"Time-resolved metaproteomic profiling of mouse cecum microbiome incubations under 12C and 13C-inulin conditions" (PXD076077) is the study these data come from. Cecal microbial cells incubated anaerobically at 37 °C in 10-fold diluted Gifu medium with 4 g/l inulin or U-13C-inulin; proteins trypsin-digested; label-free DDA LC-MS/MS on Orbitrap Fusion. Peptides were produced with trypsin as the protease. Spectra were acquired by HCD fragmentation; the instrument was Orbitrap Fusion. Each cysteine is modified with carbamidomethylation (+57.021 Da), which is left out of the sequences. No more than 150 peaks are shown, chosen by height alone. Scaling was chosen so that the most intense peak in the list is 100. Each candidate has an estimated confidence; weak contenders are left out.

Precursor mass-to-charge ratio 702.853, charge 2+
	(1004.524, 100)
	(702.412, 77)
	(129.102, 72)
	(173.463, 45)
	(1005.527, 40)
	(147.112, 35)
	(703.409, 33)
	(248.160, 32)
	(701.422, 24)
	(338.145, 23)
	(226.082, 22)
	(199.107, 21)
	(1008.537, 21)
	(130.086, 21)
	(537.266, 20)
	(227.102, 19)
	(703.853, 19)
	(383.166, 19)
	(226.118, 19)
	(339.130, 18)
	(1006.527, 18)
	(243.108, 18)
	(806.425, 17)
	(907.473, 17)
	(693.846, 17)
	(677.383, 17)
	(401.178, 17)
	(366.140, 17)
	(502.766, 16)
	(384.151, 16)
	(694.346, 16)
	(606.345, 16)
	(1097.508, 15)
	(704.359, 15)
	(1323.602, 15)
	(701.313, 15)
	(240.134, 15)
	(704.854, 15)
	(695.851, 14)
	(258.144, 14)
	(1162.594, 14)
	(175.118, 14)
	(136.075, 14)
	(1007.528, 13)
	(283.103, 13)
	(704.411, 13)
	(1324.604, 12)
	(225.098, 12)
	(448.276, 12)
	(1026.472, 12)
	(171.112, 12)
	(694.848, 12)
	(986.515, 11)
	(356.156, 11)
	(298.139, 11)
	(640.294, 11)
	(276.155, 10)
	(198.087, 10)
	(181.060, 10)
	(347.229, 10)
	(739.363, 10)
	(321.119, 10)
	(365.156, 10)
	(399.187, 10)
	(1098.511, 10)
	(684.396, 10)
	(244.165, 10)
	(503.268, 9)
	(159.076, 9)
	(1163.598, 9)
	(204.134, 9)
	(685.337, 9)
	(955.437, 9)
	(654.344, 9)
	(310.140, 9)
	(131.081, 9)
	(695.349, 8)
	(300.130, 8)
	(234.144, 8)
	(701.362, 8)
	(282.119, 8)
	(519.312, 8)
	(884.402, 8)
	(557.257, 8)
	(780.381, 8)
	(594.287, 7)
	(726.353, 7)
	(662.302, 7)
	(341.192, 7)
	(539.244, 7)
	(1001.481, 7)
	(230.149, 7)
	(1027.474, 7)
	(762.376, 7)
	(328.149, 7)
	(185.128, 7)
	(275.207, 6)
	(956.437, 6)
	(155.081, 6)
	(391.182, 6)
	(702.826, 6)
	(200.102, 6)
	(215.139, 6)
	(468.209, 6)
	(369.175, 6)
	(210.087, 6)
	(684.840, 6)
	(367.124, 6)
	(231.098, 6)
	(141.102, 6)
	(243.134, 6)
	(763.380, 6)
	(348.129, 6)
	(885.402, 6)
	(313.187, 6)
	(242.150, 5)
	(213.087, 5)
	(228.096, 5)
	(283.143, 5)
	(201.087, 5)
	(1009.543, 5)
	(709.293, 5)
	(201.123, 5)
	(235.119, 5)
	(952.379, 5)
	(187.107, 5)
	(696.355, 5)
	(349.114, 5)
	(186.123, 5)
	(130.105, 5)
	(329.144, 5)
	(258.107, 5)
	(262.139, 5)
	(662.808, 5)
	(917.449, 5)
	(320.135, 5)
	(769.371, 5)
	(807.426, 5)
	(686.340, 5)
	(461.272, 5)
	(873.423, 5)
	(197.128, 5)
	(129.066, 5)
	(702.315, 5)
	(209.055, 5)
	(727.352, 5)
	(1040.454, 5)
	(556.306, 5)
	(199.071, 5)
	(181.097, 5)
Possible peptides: {"QNGTPTEASATVTK": "very high, 99%"}
Molecular formula: C57H97N17O24 | Calculated monoisotopic mass: 1403.6892 Da | Measured neutral mass: 1403.691 Da
Labelled peaks: y1-H2O = 129.102; y1-NH3 = 130.086; y1-H2O M+1 = 130.105; y1 = 147.112; b2-H2O = 225.098; b2-NH3 = 226.082; y2-H2O = 230.149; b2 = 243.108; y2 = 248.160; b3-H2O = 282.119; b3-NH3 = 283.103; b3 = 300.130; PTE-H2O internal = 310.140; PTE internal = 328.149; y3 = 347.229; b4-H2O = 383.166; b4-NH3 = 384.151; PTEA internal = 399.187; b4 = 401.178; y4 = 448.276; y10++ = 502.766; y10++ M+1 = 503.268; y5 = 519.312; PTEASA internal = 557.257; y6 = 606.345; y7 = 677.383; precursor-H2O++ = 693.846; precursor-H2O++ M+1 = 694.346; precursor-H2O++ M+2 = 694.848; precursor-H2O++ M+3 = 695.349; y8 = 806.425; y8 M+1 = 807.426; y9 = 907.473; y10-H2O = 986.515; y10 = 1004.524; y10 M+1 = 1005.527; y10 M+2 = 1006.527; y10 M+3 = 1007.528; b11-H2O = 1040.454; y12 = 1162.594; y12 M+1 = 1163.598